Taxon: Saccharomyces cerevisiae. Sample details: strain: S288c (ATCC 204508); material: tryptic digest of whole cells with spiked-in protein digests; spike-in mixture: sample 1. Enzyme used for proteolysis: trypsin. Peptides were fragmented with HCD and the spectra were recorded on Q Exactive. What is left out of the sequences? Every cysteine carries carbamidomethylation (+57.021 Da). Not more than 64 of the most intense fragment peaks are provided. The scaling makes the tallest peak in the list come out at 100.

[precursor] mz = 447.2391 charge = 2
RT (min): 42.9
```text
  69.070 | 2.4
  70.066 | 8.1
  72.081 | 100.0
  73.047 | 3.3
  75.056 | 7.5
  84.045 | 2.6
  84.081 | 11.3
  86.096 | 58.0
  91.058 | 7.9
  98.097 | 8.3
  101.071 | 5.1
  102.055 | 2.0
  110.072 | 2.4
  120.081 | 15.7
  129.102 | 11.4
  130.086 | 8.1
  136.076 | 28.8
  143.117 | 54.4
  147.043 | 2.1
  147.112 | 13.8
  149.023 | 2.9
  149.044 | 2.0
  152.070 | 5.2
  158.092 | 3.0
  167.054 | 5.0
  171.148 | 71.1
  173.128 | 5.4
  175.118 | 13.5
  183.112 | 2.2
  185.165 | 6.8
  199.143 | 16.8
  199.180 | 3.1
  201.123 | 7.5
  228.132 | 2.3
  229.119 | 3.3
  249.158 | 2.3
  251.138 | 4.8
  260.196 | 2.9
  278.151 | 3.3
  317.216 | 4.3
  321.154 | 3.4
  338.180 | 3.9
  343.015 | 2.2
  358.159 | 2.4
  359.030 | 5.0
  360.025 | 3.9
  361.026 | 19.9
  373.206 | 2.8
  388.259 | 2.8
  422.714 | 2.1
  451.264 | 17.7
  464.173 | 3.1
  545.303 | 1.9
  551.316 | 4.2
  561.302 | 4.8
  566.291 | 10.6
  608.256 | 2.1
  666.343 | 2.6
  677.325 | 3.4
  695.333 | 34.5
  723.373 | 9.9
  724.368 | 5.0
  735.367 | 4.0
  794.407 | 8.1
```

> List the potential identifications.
{"VVEDLYR": "99%"}

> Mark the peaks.
175.118: y1 | 338.180: y2 | 451.264: y3 | 566.291: y4 | 695.333: y5 | 794.407: y6 | 199.143: b2 | 158.092: y1-NH3 | 321.154: y2-NH3 | 677.325: y5-H2O | 171.148: a2 | 201.123: internal VE-CO | 229.119: internal VE | 358.159: internal EDL | 72.081: immonium V | 84.045: immonium E-H2O | 86.096: immonium L/I | 102.055: immonium E | 136.076: immonium Y

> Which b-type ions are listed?
b2.